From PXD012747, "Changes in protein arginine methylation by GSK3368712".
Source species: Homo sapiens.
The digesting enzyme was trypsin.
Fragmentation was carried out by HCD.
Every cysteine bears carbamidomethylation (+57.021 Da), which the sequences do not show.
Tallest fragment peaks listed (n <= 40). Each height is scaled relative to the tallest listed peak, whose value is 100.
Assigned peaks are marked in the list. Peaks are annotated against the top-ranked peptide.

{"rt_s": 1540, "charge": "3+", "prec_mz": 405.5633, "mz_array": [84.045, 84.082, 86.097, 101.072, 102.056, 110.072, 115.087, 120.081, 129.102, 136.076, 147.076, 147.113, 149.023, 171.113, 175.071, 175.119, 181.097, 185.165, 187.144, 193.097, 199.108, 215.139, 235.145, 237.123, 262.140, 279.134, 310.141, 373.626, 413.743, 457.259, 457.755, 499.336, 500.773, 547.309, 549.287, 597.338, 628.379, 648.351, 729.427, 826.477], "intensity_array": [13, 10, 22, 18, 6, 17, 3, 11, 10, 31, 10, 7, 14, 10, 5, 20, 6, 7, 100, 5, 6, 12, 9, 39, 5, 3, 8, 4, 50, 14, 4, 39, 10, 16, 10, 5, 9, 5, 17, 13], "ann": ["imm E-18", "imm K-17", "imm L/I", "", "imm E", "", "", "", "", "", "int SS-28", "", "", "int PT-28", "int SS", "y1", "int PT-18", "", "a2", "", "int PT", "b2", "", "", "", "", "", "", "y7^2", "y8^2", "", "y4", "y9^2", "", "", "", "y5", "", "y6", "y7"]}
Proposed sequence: TLSSPTEPVKR (firm)
Explained intensity: 62%; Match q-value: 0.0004; Taxon: Homo sapiens